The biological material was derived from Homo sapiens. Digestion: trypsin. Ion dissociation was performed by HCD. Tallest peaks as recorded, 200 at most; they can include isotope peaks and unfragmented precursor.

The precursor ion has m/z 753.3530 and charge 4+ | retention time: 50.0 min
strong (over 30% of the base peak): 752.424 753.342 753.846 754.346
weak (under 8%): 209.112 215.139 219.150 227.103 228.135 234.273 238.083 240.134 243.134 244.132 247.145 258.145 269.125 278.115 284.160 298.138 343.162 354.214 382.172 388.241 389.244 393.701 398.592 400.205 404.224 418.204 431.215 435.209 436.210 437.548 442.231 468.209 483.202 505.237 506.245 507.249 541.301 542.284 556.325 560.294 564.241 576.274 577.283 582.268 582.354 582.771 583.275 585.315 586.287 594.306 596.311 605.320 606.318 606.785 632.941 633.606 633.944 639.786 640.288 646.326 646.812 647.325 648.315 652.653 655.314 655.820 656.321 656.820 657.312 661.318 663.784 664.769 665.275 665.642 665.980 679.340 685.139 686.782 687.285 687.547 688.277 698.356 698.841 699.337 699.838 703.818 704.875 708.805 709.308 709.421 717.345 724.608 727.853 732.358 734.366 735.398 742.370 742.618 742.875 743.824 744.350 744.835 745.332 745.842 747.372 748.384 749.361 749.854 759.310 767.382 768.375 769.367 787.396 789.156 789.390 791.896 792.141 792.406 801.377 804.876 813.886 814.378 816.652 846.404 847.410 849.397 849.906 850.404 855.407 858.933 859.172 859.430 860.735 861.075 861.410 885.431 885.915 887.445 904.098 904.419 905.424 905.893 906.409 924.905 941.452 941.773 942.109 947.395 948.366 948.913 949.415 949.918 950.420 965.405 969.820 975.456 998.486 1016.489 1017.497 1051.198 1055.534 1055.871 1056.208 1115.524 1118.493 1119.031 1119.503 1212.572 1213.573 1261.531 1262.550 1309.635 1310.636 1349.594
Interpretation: STLESEKPGSPEAAETSPPSNIIDHC[+57.0215]EK [0.90]
Modified residues: carbamidomethylation on C26; Calculated monoisotopic mass: 3009.3873 Da; Precursor error: -1.5 ppm; Bond coverage: 13 of 27; Protein match: Remodeling and spacing factor 1 (RSF1, Q96T23)
Peaks accounted for: 258.145 [y2-H2O] | 284.160 [b3-H2O] | 431.215 [b4] | 442.231 [int. SEKP] | 468.209 [int. PGSPE] | 606.785 [y10++] | 646.812 [y11-NH3++] | 648.315 [b13-H2O++] | 655.314 [y11++] | 655.820 [y11++ iso1] | 656.321 [y11++ iso2] | 656.820 [y11++ iso3] | 657.312 [b13++] | 665.642 [y18+++] | 665.980 [y18+++ iso1] | 688.277 [y5] | 698.841 [y12++] | 699.337 [y12++ iso1] | 699.838 [y12++ iso2] | 749.361 [y13++] | 804.876 [y14-H2O++] | 813.886 [y14++] | 849.397 [y15++] | 849.906 [y15++ iso1] | 850.404 [y15++ iso2] | 855.407 [b8-NH3] | 860.735 [y24+++] | 861.075 [y24+++ iso1] | 861.410 [y24+++ iso2] | 941.452 [y26+++] | 949.415 [y17++] | 949.918 [y17++ iso1] | 950.420 [y17++ iso2] | 998.486 [b10-H2O] | 1016.489 [b10] | 1017.497 [b10 iso1] | 1115.524 [y9] | 1118.493 [y21++] | 1212.572 [y10] | 1213.573 [y10 iso1] | 1309.635 [y11] | 1310.636 [y11 iso1]